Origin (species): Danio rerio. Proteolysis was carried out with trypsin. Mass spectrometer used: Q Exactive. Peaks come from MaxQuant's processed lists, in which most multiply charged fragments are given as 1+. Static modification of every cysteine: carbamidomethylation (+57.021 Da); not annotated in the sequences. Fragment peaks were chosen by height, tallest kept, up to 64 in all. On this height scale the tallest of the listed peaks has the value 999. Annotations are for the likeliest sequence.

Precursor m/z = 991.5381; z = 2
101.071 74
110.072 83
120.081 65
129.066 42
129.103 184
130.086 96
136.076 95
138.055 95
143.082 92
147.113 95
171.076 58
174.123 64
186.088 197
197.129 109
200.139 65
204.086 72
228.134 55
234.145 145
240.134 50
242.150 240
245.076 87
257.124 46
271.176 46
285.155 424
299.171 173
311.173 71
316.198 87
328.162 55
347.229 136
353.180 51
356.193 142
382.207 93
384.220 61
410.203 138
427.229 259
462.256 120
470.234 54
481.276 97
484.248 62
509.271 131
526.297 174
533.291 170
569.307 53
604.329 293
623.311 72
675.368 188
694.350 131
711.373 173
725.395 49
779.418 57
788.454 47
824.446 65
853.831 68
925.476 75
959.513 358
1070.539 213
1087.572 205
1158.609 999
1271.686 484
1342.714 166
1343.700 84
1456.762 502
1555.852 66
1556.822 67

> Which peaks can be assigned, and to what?
147.113	y1
234.145	y2
347.229	y3
462.256	y4
533.291	y5
604.329	y6
675.368	y7
788.454	y8
959.513	y10
1087.572	y11
1158.609	y12
1271.686	y13
1456.762	y15
1555.852	y16
143.082	b2
242.150	b3
299.171	b4
427.229	b5
526.297	b6
711.373	b8
129.103	y1-H2O
130.086	y1-NH3
1070.539	y11-NH3
410.203	b5-NH3
509.271	b6-NH3
623.311	b7-NH3
694.350	b8-NH3
271.176	a4
186.088	int(GQ)
200.139	int(QV-CO)
228.134	int(QV)
257.124	int(AQG)
285.155	int(VGQ)
356.193	int(AVGQ)
101.071	imm Q

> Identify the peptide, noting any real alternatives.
{"AAVGQVNAIAQGNLAAADLSK": "99%"}